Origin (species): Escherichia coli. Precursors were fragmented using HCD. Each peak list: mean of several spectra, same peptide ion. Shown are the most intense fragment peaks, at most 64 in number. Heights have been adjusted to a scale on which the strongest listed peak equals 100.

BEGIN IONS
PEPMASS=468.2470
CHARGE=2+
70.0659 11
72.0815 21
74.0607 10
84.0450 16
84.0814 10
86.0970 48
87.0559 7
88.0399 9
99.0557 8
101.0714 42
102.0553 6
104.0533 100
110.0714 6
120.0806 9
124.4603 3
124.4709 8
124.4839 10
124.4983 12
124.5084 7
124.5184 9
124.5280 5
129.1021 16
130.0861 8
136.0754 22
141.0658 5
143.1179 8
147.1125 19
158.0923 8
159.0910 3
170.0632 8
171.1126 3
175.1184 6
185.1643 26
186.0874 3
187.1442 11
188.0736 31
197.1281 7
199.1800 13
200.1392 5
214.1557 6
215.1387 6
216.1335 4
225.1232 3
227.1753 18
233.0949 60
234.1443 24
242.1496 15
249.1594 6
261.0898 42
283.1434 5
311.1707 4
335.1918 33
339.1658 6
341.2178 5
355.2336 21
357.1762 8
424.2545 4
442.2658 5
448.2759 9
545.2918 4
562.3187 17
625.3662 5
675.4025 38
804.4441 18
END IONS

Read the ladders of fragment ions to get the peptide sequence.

A precursor at m/z 468.2470 with charge 2+ means a neutral mass of 934.479 Da.

y ladder as read from the C-terminus, with water plus a proton (19.018) as the base:
y1 147.1125: +128.0947 = K
y2 234.1443: +87.0318 = S
y3 335.1918: +101.0475 = T
y4 448.2759: +113.0841 = L/I
y5 562.3187: +114.0428 = N
y6 675.4025: +113.0838 = L/I
y7 804.4441: +129.0416 = E
The gap from the last y ion to the whole peptide (MH+) is 131.04, which corresponds to M

The assignment is MELNITSK, and calculation gives its mass as 934.479 Da. The mass differences alone cannot distinguish L from I.

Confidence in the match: 0.99
Peak assignments:
mz,ion
104.0533,M immonium
233.0949,a2
86.0970,L/I immonium
261.0898,b2
675.4025,y6
335.1918,y3
234.1443,y2
147.1125,y1
804.4441,y7
562.3187,y5
129.1021,y1-H2O
84.0450,E-H2O immonium
187.1442,int(IT-CO)
84.0814,K-NH3 immonium
74.0607,T immonium
448.2759,y4
357.1762,int(ELN)
130.0861,y1-NH3
87.0559,N immonium
197.1281,int(IT-H2O)
102.0553,E immonium
339.1658,int(ELN-H2O)
215.1387,int(IT)
341.2178,int(LNI)
442.2658,int(LNIT)
216.1335,y2-H2O
545.2918,y5-NH3